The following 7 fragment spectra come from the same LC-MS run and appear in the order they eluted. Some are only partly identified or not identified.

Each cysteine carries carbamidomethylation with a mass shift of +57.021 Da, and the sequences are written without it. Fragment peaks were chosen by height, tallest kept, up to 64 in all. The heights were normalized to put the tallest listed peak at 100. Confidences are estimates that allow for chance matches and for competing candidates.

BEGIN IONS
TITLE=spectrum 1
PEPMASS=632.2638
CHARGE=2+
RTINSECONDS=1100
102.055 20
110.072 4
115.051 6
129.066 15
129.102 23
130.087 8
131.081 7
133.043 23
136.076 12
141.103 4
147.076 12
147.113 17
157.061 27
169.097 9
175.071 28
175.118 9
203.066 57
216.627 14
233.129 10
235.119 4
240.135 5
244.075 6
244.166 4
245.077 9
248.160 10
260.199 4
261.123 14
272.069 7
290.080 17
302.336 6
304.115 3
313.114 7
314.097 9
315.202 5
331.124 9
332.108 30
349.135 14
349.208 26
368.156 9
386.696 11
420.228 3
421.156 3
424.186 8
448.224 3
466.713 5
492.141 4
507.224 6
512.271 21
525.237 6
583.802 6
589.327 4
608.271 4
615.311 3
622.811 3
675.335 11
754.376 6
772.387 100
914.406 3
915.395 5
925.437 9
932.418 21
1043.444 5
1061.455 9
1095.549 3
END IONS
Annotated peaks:
102.055  immonium E
129.102  y1-H2O
130.087  y1-NH3
133.043  immonium C(cam)
136.076  immonium Y
147.113  y1
175.071  a2
203.066  b2
233.129  int PY-CO
245.077  int DE
248.160  y2
261.123  int PY
272.069  int EC-H2O
290.080  int EC
304.115  a3
314.097  b3-H2O
332.108  b3
349.208  y3
386.696  y6++
421.156  int CPY
424.186  int PYY
466.713  y7++
492.141  b4
512.271  y4
525.237  int PYYT
675.335  y5
754.376  y6-H2O
772.387  y6
914.406  y7-H2O
915.395  y7-NH3
932.418  y7
1043.444  y8-H2O
1061.455  y8
Sequence: SDECPYYTTK (prob. 99%)
PTMs: only the fixed ones; Elemental formula: C54H78N12O21S; Backbone bonds with an ion: 8 of 9

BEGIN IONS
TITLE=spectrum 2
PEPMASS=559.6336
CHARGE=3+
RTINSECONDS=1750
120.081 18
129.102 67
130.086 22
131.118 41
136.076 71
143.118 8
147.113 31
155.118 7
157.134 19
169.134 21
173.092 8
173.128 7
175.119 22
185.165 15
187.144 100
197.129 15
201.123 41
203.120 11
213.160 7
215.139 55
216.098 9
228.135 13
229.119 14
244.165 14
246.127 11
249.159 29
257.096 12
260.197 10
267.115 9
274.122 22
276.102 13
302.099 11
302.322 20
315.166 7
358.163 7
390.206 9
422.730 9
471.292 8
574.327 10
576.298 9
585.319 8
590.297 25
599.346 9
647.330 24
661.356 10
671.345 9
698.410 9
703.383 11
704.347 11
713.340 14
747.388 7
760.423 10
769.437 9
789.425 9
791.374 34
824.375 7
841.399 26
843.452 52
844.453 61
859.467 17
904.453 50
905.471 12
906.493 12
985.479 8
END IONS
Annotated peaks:
129.102  b2++
130.086  y1-NH3
136.076  immonium Y
147.113  y1
471.292  b4
585.319  y5
769.437  y7
Sequence: KKDVDGYTALMHAVK at M+1 (prob. 80%)

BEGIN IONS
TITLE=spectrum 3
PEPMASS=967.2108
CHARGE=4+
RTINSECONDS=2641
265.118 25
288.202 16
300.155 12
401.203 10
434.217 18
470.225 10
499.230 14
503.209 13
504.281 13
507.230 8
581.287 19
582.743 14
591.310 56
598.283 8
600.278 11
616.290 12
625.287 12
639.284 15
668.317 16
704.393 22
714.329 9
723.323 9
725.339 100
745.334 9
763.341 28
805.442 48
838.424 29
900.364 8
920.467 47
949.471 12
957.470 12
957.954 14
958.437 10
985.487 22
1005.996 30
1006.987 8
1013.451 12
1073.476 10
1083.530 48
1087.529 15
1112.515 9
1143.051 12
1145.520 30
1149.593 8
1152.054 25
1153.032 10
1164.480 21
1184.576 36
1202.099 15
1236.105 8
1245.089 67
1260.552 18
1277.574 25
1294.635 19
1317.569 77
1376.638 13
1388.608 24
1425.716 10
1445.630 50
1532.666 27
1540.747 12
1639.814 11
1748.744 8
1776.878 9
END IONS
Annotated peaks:
265.118  b2
288.202  y2
300.155  int TPT
499.230  int PTHY
504.281  y4
582.743  b10++
591.310  y5
600.278  b5
639.284  b11++
704.393  y6
714.329  int PHHVDQ
723.323  b13-H2O++
745.334  b6-H2O
763.341  b6
805.442  y7
920.467  y8
957.470  y16++
1005.996  y17++
1083.530  y9
1087.529  y18++
1143.051  y19-H2O++
1152.054  y19++
1164.480  b10
1184.576  y10
1236.105  y21-H2O++
1245.089  y21++
1294.635  y22++
1376.638  b12
1425.716  y12
1540.747  y13
1639.814  y14
1776.878  y15
Sequence: YTPTHYPSGCLVSVEYPHHVDQLTYDTLSSEIR at M+1 (prob. 99%)
PTMs: only the fixed ones; Elemental formula: C172H254N44O56S; Backbone bonds with an ion: 22 of 32

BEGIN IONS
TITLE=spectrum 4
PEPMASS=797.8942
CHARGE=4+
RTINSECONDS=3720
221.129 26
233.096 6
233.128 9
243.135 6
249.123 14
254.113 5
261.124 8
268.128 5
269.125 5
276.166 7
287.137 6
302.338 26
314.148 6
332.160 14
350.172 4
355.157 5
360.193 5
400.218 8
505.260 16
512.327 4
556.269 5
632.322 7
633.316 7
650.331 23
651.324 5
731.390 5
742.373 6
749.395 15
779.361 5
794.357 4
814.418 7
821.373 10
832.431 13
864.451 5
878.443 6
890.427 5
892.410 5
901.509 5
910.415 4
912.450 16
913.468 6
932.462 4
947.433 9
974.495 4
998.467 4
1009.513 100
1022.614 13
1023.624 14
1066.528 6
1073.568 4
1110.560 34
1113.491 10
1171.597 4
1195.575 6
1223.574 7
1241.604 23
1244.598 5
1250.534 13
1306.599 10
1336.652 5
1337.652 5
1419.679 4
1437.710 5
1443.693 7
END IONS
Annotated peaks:
221.129  a2
233.096  int MT
233.128  int PY-CO
249.123  b2
261.124  int PY
276.166  y2
332.160  b3-H2O
350.172  b3
360.193  int PYV
505.260  y8++
632.322  y5-H2O
650.331  y5
731.390  y6-H2O
749.395  y6
912.450  y7
1009.513  y8
1110.560  y9
1223.574  y10-H2O
1241.604  y10
1336.652  y11-H2O
1337.652  y11-NH3
1419.679  y25++
1437.710  y12-H2O
1443.693  b13
Sequence: FTTIDALNHVMEASTTTIMTPYVCTLTR at M+1 (prob. 85%)
PTMs: only the fixed ones; Elemental formula: C138H223N35O45S3; Backbone bonds with an ion: 10 of 27

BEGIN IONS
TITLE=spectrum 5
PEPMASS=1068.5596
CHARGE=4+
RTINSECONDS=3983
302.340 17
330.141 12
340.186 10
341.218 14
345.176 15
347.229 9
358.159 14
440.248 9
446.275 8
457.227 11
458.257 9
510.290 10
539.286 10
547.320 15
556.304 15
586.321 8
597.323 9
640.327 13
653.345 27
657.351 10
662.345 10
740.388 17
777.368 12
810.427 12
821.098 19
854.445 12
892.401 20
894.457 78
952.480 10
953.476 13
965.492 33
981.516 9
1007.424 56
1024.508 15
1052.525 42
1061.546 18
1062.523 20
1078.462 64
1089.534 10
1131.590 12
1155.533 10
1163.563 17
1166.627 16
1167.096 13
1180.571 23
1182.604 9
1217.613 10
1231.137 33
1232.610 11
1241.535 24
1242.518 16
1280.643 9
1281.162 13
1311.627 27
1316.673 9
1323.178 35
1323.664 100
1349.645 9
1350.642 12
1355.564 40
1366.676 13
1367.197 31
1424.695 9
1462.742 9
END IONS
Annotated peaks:
340.186  int PLE
347.229  y3
358.159  b3
457.227  b4
510.290  y4
597.323  y5
740.388  b21+++
821.098  b23+++
894.457  y8
965.492  y9
1052.525  y10
1061.546  b20++
1163.563  y11-NH3
1166.627  b22++
1180.571  y11
1231.137  b23++
1311.627  y12
1367.197  y26++
1424.695  y13
Sequence: VEEVKPPVIEETVSDVAGKDPLEVALTLMQSAPEASYTVK at M+2 (prob. 90%)
PTMs: none; Elemental formula: C189H310N44O65S; Backbone bonds with an ion: 16 of 39

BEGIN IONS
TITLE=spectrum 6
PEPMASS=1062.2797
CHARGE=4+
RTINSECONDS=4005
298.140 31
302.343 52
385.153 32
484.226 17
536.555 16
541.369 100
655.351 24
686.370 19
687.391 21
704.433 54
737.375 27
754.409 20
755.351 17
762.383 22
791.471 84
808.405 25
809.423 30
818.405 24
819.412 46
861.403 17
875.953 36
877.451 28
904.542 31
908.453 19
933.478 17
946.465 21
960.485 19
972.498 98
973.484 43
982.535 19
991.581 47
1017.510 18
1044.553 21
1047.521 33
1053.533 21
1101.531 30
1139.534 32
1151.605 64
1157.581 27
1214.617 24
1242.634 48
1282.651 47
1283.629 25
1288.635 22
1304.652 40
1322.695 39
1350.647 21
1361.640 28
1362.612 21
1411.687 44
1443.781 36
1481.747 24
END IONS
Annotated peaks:
298.140  b3
541.369  y5
704.433  y6
791.471  y7
904.542  y8
946.465  b16++
991.581  y9
1139.534  b19++
1151.605  y10
1282.651  y11
1283.629  y32+++
1411.687  y12
Sequence: APEVLMHKPCDEKQDIWSLGCILLEMCSLSYPALIK at M+1 (prob. 90%)
PTMs: only the fixed ones; Elemental formula: C188H302N46O55S5; Backbone bonds with an ion: 12 of 35

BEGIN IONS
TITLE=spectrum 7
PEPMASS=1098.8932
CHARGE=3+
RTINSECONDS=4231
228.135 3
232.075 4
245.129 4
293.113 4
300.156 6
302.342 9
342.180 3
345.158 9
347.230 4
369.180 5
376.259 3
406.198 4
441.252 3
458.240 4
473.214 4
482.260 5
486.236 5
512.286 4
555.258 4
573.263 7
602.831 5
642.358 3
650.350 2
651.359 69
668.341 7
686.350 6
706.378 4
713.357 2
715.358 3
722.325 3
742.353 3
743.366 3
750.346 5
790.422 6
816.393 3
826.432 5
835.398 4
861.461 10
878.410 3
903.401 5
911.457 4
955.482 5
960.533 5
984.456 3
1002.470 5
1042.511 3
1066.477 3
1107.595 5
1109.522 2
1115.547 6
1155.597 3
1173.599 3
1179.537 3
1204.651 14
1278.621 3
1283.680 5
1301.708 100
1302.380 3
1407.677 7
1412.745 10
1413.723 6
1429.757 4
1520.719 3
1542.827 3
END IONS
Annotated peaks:
228.135  int NI
232.075  int CA
245.129  int PF
293.113  int YE
300.156  b3
342.180  int PPF
345.158  int LCA
347.230  y3
406.198  int IYE
441.252  int PPFV
458.240  a4
473.214  int CALQ
486.236  b4
512.286  int PPFVA
555.258  b5-H2O
573.263  b5
602.831  y11++
642.358  y12-H2O++
651.359  y12++
668.341  b6-H2O
686.350  b6
706.378  y13-H2O++
743.366  b7
790.422  y7
861.461  y8
903.401  b8
960.533  y9
984.456  b9-H2O
1002.470  b9
1107.595  y10
1115.547  b10
1204.651  y11
1278.621  b11
1283.680  y12-H2O
1301.708  y12
1407.677  b12
1412.745  y13-NH3
1429.757  y13
1520.719  b13
1542.827  y14
Sequence: ADIWSLGCVIYELCALQPPFVASNIESLK at M+1 (prob. 99%)
PTMs: only the fixed ones; Elemental formula: C150H233N35O44S2; Backbone bonds with an ion: 20 of 28

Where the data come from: Species: Giardia duodenalis assemblage B. Experimental condition: strain: WBC6; material: trophozoites; genotype: wild type (untransfected); medium: modified TYI-S-33. Proteins were proteolysed with trypsin. Acquired on Q Exactive HF with HCD.